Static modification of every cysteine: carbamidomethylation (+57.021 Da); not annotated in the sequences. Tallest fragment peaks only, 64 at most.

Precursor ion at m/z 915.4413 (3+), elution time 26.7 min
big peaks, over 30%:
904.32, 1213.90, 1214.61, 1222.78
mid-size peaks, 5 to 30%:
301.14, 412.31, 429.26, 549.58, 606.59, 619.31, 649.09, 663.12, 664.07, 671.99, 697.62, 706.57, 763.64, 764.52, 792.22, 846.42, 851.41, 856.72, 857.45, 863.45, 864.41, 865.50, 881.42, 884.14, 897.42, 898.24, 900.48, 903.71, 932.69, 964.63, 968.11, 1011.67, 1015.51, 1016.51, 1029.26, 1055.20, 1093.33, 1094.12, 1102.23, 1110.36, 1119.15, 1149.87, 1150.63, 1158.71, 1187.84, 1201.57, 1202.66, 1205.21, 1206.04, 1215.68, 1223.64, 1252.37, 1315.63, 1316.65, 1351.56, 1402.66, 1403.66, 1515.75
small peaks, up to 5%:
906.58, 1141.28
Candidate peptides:
1) QLEHQSSAPHNISNWDTEQIQPGK [high, 99%]
Modified residues: none
Formula: C117H178N36O41
Calculated mass: 2743.2950 Da
Precursor mass error: +2.6 ppm
Matched intensity: 53%
Bond coverage: 17 of 23
Measured neutral mass: 2743.302 Da
Residues the ladder does not order: Q1-L2, H10-N11, T17-Q19, P22-K24
Annotated peaks: 301.14 [y3], 429.26 [y4], 900.48 [y8], 1015.51 [y9], 1201.57 [y10], 1315.63 [y11], 1402.66 [y12], 1515.75 [y13], 884.14 [y15^2], 932.69 [y16^2], 968.11 [y17^2], 1011.67 [y18^2], 1055.20 [y19^2], 1119.15 [y20^2], 1187.84 [y21^2], 1252.37 [y22^2], 881.42 [b8], 671.99 [b12^2], 1102.23 [b19^2], 1158.71 [b20^2], 1222.78 [b21^2], 412.31 [y4-NH3], 619.31 [b5-NH3], 863.45 [b8-H2O], 864.41 [b8-NH3], 706.57 [b13-H2O^2], 763.64 [b14-H2O^2], 964.63 [b17-H2O^2], 1213.90 [b21-H2O^2], 792.22 [y21^3 or b7-H2O], 1016.51 [y9+i], 1202.66 [y10+i], 1316.65 [y11+i], 1403.66 [y12+i]

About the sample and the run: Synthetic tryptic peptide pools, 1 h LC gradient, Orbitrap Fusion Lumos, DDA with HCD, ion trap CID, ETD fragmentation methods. Recorded for this sample: run type: standard; material: synthetic tryptic peptide pool. Peptides were fragmented with CID. Fragment masses are of low resolution, good to about 0.5 m/z. These are synthetic peptides, not a digest.